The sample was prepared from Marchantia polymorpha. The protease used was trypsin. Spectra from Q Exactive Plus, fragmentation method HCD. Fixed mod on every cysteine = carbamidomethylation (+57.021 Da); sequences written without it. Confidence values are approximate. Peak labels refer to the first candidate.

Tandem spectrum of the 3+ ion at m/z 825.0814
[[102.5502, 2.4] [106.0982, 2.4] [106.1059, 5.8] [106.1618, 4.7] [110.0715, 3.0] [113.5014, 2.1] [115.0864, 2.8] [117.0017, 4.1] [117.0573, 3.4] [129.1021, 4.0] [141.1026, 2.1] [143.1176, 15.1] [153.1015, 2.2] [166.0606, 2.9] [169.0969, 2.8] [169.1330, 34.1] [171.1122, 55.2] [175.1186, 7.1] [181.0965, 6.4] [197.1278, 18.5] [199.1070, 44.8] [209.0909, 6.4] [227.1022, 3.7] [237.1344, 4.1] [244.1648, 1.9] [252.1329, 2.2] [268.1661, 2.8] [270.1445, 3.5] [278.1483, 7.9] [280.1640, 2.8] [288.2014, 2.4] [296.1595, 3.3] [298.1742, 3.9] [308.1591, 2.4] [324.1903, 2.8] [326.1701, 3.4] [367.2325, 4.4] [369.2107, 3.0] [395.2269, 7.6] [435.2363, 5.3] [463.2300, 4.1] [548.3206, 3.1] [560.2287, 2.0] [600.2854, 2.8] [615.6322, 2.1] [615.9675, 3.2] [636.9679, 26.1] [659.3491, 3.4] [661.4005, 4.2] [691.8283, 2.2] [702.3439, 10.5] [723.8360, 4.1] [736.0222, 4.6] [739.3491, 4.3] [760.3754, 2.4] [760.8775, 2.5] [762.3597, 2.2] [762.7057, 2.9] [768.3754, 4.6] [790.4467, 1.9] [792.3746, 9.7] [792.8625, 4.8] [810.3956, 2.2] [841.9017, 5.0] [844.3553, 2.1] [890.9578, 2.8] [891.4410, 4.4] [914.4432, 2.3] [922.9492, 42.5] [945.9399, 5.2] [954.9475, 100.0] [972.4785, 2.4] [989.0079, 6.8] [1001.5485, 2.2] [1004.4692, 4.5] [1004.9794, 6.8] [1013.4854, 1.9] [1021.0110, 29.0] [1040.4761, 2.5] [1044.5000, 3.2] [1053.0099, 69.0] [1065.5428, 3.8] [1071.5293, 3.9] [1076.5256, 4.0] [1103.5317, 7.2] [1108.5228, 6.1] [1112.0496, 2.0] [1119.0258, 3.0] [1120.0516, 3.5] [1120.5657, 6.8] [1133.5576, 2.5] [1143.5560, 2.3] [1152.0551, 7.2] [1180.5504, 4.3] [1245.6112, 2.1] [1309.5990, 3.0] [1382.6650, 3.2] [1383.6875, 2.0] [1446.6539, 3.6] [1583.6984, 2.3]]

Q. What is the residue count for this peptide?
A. Residue count: 21.

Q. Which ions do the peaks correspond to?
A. 175.1186 = y1 | 288.2014 = y2 | 435.2363 = y3 | 548.3206 = y4 | 661.4005 = y5 | 790.4467 = y6 | 1065.5428 = y8 | 1180.5504 = y9 | 1309.5990 = y10 | 1446.6539 = y11 | 723.8360 = y11(2+) | 792.3746 = y12(2+) | 841.9017 = y13(2+) | 954.9475 = y15(2+) | 1004.4692 = y16(2+) | 1053.0099 = y17(2+) | 1103.5317 = y18(2+) | 736.0222 = y18(3+) | 1152.0551 = y19(2+) | 768.3754 = y19(3+) | 171.1122 = b2 | 268.1661 = b3 | 369.2107 = b4 | 1245.6112 = y10-CH4SO | 1382.6650 = y11-CH4SO | 922.9492 = y15-CH4SO(2+) | 945.9399 = y15-H2O(2+) | 972.4785 = y16-CH4SO(2+) | 1021.0110 = y17-CH4SO(2+) | 1044.5000 = y17-NH3(2+) | 1071.5293 = y18-CH4SO(2+) | 1120.0516 = y19-CH4SO(2+) | 1143.5560 = y19-NH3(2+) | 153.1015 = b2-H2O | 143.1176 = a2 | 141.1026 = internal AP-CO | 169.0969 = internal AP | 169.1330 = internal PV-CO | 181.0965 = internal PT-H2O | 197.1278 = internal PV | 199.1070 = internal PT | 209.0909 = internal PE-H2O | 227.1022 = internal PE | 237.1344 = internal VH | 252.1329 = internal APT-H2O | 270.1445 = internal APT | 278.1483 = internal PTP-H2O | 280.1640 = internal TPV-H2O | 296.1595 = internal PTP | 298.1742 = internal TPV | 308.1591 = internal VPE-H2O | 326.1701 = internal VPE | 395.2269 = internal PTPV | 463.2300 = internal PEVH | 600.2854 = internal PEVHH | 659.3491 = internal PVPEVH | 110.0715 = H immonium | 1004.9794 = y16(2+)+i

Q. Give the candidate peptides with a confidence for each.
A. VAPTPVPEVHHEDM[Oxidation]QELIM[Oxidation]IR
ID confidence: 99%